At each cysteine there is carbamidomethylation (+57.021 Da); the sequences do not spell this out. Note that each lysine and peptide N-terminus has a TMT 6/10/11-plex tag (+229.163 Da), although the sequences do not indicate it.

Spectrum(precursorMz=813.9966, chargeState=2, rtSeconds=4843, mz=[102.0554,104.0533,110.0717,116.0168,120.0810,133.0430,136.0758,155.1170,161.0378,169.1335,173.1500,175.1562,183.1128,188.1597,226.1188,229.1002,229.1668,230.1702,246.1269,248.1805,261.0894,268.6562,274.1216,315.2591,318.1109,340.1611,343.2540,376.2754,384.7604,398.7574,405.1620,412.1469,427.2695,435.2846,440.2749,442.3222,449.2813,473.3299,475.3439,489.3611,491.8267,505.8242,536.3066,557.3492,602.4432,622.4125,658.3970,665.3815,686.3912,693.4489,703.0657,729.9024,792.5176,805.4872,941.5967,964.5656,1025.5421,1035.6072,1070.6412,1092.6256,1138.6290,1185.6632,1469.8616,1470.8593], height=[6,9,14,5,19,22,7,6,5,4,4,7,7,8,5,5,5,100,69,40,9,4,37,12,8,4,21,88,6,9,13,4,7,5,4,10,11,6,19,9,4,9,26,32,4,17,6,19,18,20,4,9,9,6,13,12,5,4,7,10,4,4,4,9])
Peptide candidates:
#1 LVDEPQNLIK - high, 99%
Formula: C68[13C]8H129N15[15N]2O21; Theoretical neutral mass: 1625.9758 Da; Error: +1.7 ppm; Explained intensity: 39%; Protein match: Albumin (ALB, P02769); Measured neutral mass: 1625.979 Da; Order not shown by the fragments: P5-N7
Fragment assignments:
| m/z | ion |
|---|---|
| 102.0554 | imm E |
| 230.1702 | whole tag |
| 315.2591 | a_1 |
| 340.1611 | int PQN |
| 343.2540 | b_1 |
| 376.2754 | y_1 |
| 442.3222 | b_2 |
| 489.3611 | y_2 |
| 557.3492 | b_3 |
| 602.4432 | y_3 |
| 658.3970 | a_4 |
| 686.3912 | b_4 |
| 805.4872 | p-NH3^2 |
| 941.5967 | y_6 |
| 1025.5421 | b_7 |
| 1070.6412 | y_7 |
| 1138.6290 | b_8 |
| 1185.6632 | y_8 |

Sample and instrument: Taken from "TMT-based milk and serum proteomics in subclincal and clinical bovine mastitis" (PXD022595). Organism of origin: Bos taurus. Conditions of this sample: material: serum. The proteins underwent trypsin digestion. Instrument: Q Exactive.